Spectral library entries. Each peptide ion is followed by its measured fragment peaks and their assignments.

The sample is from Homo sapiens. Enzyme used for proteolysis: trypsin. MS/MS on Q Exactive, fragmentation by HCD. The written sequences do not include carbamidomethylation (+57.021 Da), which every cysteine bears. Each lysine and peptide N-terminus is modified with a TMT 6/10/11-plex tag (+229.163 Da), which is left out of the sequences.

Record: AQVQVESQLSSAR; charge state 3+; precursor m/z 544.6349
[136.076,33], [158.092,8] = y1-NH3, [169.133,7], [173.128,8] = LS-CO internal
[175.071,13] = SS internal, [175.119,28] = y1, [181.061,6], [183.113,12] = LS-H2O internal
[197.128,7], [201.123,10] = LS internal, [215.137,6], [216.098,12] = SQ internal
[230.170,55] = cleaved tag, [242.160,7], [248.180,30], [270.145,10]
[273.212,9] = a1, [283.665,7], [288.203,6], [301.207,27] = b1
[333.188,11] = y3, [340.207,6], [345.197,7], [376.276,33]
[401.728,9], [420.220,35] = y4, [429.266,100] = b2, [431.244,7]
[432.228,10], [443.281,11], [449.733,10], [450.236,36]
[463.308,10], [486.797,9], [487.752,9], [500.340,13] = a3
[504.334,7], [512.788,9], [515.266,10], [528.334,54] = b3
[533.271,32], [533.306,18] = y5, [534.345,7], [604.350,6]
[605.383,7], [607.858,8], [611.372,12], [613.351,17]
[628.398,10] = a4, [631.361,17], [644.336,7] = y6-NH3, [656.393,66] = b4
[661.363,8] = y6, [668.346,12], [696.339,28], [739.411,6]
[748.395,44] = y7, [755.377,9], [755.461,15] = b5, [765.362,39]
[783.372,45], [859.425,7] = y8-H2O, [877.439,15] = y8, [976.504,15] = y9
Estimated confidence: 99%

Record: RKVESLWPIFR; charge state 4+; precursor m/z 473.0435
[120.081,8] = Imm-F, [132.081,15], [158.092,5] = y1-NH3, [159.092,100] = Imm-W
[170.060,8], [175.119,22] = y1, [183.149,18] = PI-CO internal, [187.087,3]
[190.097,7], [211.144,10] = PI internal, [230.170,13] = cleaved tag, [233.165,3]
[239.183,4], [248.181,3], [262.155,4], [266.665,13] = y4++
[305.161,17] = y2-NH3, [315.220,9], [322.187,20] = y2, [324.551,14] = b4+++
[343.895,3], [344.230,24], [347.559,7], [353.562,17] = b5+++
[358.230,4], [363.755,3] = b2-NH3++, [376.276,10], [381.591,4]
[381.925,19], [391.259,4] = b6+++, [399.291,3], [407.805,6]
[413.290,4] = b3-NH3++, [435.272,25] = y3, [443.952,12], [453.283,8] = b7+++
[463.813,3], [477.810,12] = b4-NH3++, [485.824,3], [486.324,20] = b4++
[489.361,3], [507.329,10], [512.319,4], [514.313,3] = y4-H2O
[515.298,8] = y4-NH3, [515.339,5], [515.842,25], [520.835,22] = b5-H2O++
[521.329,18] = b5-NH3++, [529.344,4], [529.840,40] = b5++, [532.324,88] = y4
[541.839,3], [563.872,16], [571.881,3], [572.384,63]
[577.873,5] = b6-NH3++, [585.889,6], [586.383,23] = b6++, [614.891,3]
[665.424,7], [679.921,3], [718.404,5] = y5, [986.636,4]
Estimated confidence: 99%

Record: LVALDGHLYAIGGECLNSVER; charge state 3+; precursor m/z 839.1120
[120.081,3], [136.076,9] = Imm-Y, [138.055,1], [158.092,1] = y1-NH3
[159.092,2], [167.093,9] = GH-CO internal, [173.150,1], [175.119,18] = y1
[195.088,5] = GH internal, [199.072,2], [223.156,1], [230.170,27] = cleaved tag
[248.181,14], [249.160,3] = LY-CO internal, [263.192,1], [274.122,1] = CL internal
[277.154,1] = LY internal, [288.203,1], [304.162,2] = y2, [315.259,5] = a1
[343.254,16] = b1, [376.275,10], [388.163,2] = CLN internal, [403.230,1] = y3
[421.900,1], [442.323,15] = b2, [445.277,16], [454.282,81]
[467.781,2], [468.245,2], [468.279,88] = b7++, [489.359,2]
[490.260,2] = y4, [510.825,3], [513.360,20] = b3, [515.812,1] = b8-H2O++
[524.822,28] = b8++, [592.355,5], [604.305,2] = y5, [606.356,10] = b9++
[626.446,9] = b4, [641.873,7] = b10++, [643.472,2], [717.390,5] = y6
[726.865,1], [741.471,34] = b5, [797.490,5], [798.492,100] = b6
[818.419,2], [860.481,1], [877.421,11] = y7, [907.554,2] = a7
[935.552,7] = b7, [1006.454,2] = y8, [1063.476,10] = y9, [1103.474,2] = y10-NH3
[1120.505,47] = y10, [1233.585,21] = y11, [1259.627,2], [1304.627,23] = y12
[1450.668,2] = y13-NH3, [1467.690,27] = y13, [1472.840,2], [1580.769,3] = y14
Estimated confidence: 99%

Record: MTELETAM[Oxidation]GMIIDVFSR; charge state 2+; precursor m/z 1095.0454
[146.905,7], [155.070,13], [175.119,15] = y1, [177.069,7]
[189.481,8], [206.462,8], [218.993,7], [230.170,79] = cleaved tag
[232.569,7], [294.270,9], [329.025,8], [353.248,9]
[361.210,14] = b1, [376.278,15], [398.852,10], [439.039,8]
[449.470,11], [508.289,100] = y4, [563.305,14] = a3, [578.996,11]
[591.302,70] = b3, [704.384,44] = b4, [724.152,12], [805.436,13] = a5
[833.430,41] = b5, [934.475,15] = b6, [1037.544,12] = y9, [1054.043,14]
[1063.047,23] = precursor-CH4SO++, [1063.545,96], [1068.510,14], [1292.662,17] = y12-CH4SO
[1293.673,21] = y12-CH4SO iso1, [1385.736,11], [1439.506,14], [1683.360,14]
[1876.841,13], [2089.673,15]
Estimated confidence: 95%

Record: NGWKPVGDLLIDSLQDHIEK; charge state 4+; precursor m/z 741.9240
[120.081,8], [136.076,5], [173.129,4] = SL-CO internal, [201.124,6] = SL internal
[223.156,10] = HI-CO internal, [225.098,9] = DH-CO internal, [229.118,5] = DL internal, [230.170,62] = cleaved tag
[231.061,5], [244.093,5] = QD internal, [248.181,10], [251.150,8] = HI internal
[253.093,13] = DH internal, [286.140,4] = GDL internal, [298.140,5], [344.213,8] = b1
[369.176,10] = PVGD internal, [376.276,51] = y1, [378.234,19] = y4++, [388.099,8]
[401.235,6] = b2, [458.793,12], [472.790,33] = b4++, [487.307,8] = y2-H2O
[491.266,7] = y6-NH3++, [501.184,5], [505.319,93] = y2, [556.853,12]
[559.317,6] = a3, [570.850,12] = b6++, [572.221,6], [577.808,7]
[587.316,8] = b3, [599.830,7] = y8++, [618.402,60] = y3, [656.373,11]
[656.874,100] = b8++, [684.858,7], [687.392,4], [713.416,57] = b9++
[715.403,6], [734.389,8], [737.670,5] = precursor-NH3++++, [737.921,6] = precursor-NH3++++ iso1
[745.396,5], [755.461,30] = y4, [769.459,5], [769.958,73] = b10++
[780.419,5], [787.446,6], [826.504,18] = b11++, [852.454,10]
[870.490,19] = y5, [883.526,5], [884.013,32] = b12++, [918.524,13] = b13-H2O++
[927.530,17] = b13++, [936.522,5], [944.573,10] = b4, [975.065,6] = b14-H2O++
[981.524,5] = y6-NH3, [998.546,8] = y6, [1105.615,13] = b16++, [1313.693,7] = y9
Estimated confidence: 99%

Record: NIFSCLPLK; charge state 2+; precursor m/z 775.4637
[120.081,11] = Imm-F, [133.043,4] = Imm-C(cam), [136.076,8], [159.092,3]
[173.150,2], [175.119,4], [175.156,4], [176.160,7]
[188.160,8], [211.144,2] = LP internal, [229.167,3], [230.170,84] = cleaved tag
[241.081,2], [247.197,3], [248.181,19], [273.212,4]
[299.192,2], [316.218,14] = a1, [331.218,3], [343.211,3]
[344.213,76] = b1, [345.197,4], [365.240,3], [375.274,2]
[376.276,64] = y1, [377.128,2], [428.289,4], [429.304,28] = a2
[430.285,3], [457.297,42] = b2, [489.361,11] = y2, [499.344,3]
[576.372,6] = a3, [585.411,4], [586.413,100] = y3, [604.365,26] = b3
[663.405,5] = a4, [668.848,6], [673.389,4] = b4-H2O, [691.398,16] = b4
[699.497,14] = y4, [715.395,3], [740.383,2], [760.418,8]
[766.952,6] = precursor-NH3++, [805.427,4], [823.434,22] = a5, [833.416,9] = b5-H2O
[851.430,38] = b5, [859.530,8] = y5, [873.501,7], [936.518,15] = a6
[943.500,2], [946.560,14] = y6, [964.514,23] = b6, [1061.565,3] = b7
[1093.630,17] = y7, [1174.654,4] = b8, [1206.716,5] = y8, [1320.758,5]
[1375.790,2], [1391.798,14], [1392.795,17], [1395.806,4]
Estimated confidence: 99%